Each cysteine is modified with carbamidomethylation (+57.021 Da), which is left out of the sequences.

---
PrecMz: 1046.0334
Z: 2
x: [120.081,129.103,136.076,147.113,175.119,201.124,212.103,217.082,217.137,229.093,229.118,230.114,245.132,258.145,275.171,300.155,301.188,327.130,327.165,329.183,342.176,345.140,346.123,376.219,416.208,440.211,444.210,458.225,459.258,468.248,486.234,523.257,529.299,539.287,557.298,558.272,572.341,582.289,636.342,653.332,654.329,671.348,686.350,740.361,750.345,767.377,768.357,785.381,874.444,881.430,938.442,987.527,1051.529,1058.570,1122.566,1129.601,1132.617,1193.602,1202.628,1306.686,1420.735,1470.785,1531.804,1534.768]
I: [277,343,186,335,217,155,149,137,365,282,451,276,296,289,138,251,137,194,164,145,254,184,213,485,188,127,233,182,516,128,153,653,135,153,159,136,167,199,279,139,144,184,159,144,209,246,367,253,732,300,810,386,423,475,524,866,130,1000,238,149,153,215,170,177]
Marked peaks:
147.113: y1
275.171: y2
376.219: y3
523.257: y4
636.342: y5
767.377: y6
881.430: y7
938.442: y8
1051.529: y9
1122.566: y10
1193.602: y11
1306.686: y12
1420.735: y13
1534.768: y14
229.118: b2
300.155: b3
458.225: b5
557.298: b6
785.381: b8
129.103: y1-H2O
258.145: y2-NH3
459.258: y4-CH4SO
572.341: y5-CH4SO
750.345: y6-NH3
874.444: y8-CH4SO
987.527: y9-CH4SO
1058.570: y10-CH4SO
1129.601: y11-CH4SO
440.211: b5-H2O
539.287: b6-H2O
653.332: b7-H2O
768.357: b8-NH3
201.124: a2
529.299: a6
212.103: internal-TQ-H2O
217.137: internal-MI-CO
229.093: internal-NN
230.114: internal-TQ
245.132: internal-MI
329.183: internal-ATGV
342.176: internal-NNI
345.140: internal-DATG
Likeliest peptide: LDATGVNNIAALGNMIM(ox)TQK
Posterior probability: 0.99
Mods: oxidation on M17 | Calculated monoisotopic mass: 2090.0500 Da | Precursor mass error: +1.1 ppm | Bonds covered: 17 of 19 | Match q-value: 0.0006 | Neutral mass: 2090.052 Da | Residues the ladder does not order: L1-D2, T4-G5

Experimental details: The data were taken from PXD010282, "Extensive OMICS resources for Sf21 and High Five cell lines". Species listed for the study: Spodoptera frugiperda and Trichoplusia ni. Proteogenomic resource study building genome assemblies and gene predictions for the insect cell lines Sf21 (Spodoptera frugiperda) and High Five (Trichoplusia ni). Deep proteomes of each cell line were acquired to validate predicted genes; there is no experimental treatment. Experimental condition: strain: Sf21; material: cells; extract: tryptic peptides, high pH reversed-phase prefractionated; method: MaxQuant Andromeda peak list, HCD FTMS. Proteins were digested with trypsin. Peaks come from MaxQuant's processed lists, in which most multiply charged fragments are given as 1+.